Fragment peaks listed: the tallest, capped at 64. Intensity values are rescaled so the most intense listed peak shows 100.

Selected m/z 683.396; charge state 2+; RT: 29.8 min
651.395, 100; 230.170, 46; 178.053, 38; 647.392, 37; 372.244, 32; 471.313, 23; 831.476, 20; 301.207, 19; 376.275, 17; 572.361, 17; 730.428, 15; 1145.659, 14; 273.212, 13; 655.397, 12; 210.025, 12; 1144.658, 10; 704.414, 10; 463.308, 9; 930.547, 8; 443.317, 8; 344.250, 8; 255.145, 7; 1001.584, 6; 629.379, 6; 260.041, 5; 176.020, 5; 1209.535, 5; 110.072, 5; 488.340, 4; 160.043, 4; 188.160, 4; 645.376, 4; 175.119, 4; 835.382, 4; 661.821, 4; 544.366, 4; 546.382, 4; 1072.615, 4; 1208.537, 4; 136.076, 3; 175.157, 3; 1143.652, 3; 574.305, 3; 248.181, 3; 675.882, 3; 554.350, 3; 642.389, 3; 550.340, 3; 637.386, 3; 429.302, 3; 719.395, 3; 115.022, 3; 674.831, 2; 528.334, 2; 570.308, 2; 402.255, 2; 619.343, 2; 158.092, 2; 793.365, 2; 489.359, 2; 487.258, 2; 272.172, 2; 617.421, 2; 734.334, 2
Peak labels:
376.275: y1 +K(tmt)
463.308: y2 +S
550.340: y3 +S
647.392: y4 +P
301.207: b1 +(tmt)-A
372.244: b2 +A
471.313: b3 +V
572.361: b4 +T
719.395: b5 +M(ox)
629.379: y4-H2O
730.428: y5-CH4SO
831.476: y6-CH4SO
930.547: y7-CH4SO
1001.584: y8-CH4SO
554.350: b4-H2O
655.397: b5-CH4SO
273.212: a1
344.250: a2
443.317: a3
544.366: a4
651.395: parent-CH4SO²⁺
230.170: tag ion
Hits:
1. (tmt)-AAVTM(ox)PSSK(tmt) (99%)
Monoisotopic mass: 1364.7739 Da
Share of listed intensity explained: 66%
Backbone bonds with an ion: 8 of 8
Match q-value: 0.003
Order taken from the database: none
Further peaks fit a co-eluting peptide: (tmt)-GTGEC(cam)TPYPR [z=2] - y1 175.119, y2 272.172, b4 574.305, b5 734.334, y6 793.365, b6 835.382

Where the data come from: The protein sample was treated with trypsin for digestion.